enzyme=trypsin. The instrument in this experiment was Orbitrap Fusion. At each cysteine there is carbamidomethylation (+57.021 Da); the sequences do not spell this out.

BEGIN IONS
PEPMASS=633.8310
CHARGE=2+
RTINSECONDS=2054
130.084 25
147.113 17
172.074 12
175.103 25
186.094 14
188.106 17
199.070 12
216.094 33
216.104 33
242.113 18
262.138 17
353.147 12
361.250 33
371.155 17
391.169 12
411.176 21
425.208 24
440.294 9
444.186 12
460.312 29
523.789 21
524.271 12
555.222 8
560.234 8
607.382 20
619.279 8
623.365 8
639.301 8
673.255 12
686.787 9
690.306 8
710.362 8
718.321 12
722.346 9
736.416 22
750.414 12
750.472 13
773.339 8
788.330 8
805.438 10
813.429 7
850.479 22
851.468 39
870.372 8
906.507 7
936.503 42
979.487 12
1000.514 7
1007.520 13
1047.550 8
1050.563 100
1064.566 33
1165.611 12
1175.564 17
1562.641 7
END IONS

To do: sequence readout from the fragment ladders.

Precursor record: m/z 633.8310 | charge 2+ | neutral mass 1265.647 Da.

y series, C-terminal end first, starting from the mass of water plus a proton (19.018):
y1 147.113: +128.095 = K
y2 262.138: +115.025 = D
y3 425.208: +163.070 = Y
y4 524.271: +99.063 = V
y 936.503: +412.232 = a stretch that the mass alone does not identify
y 1064.566: +128.063 = Q
y 1165.611: +101.045 = T
Subtracting the last y ion from MH+: 101.04 = T

What the steps support is TTQ{412.232}VYDK; they leave the rest open.

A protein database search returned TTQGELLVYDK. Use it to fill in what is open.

- GELL: calculated 412.232, observed 412.232
Whole peptide: calculated 1265.650 Da, measured 1265.647.

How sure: 0.99
Peak identities: y1 +K (147.11), y2 +D (262.14), y3 +Y (425.21), y4 +V (524.27), y8 (936.50), y9 +Q (1064.57), y10 +T (1165.61), y1-NH3 (130.08), b4-NH3 (371.16)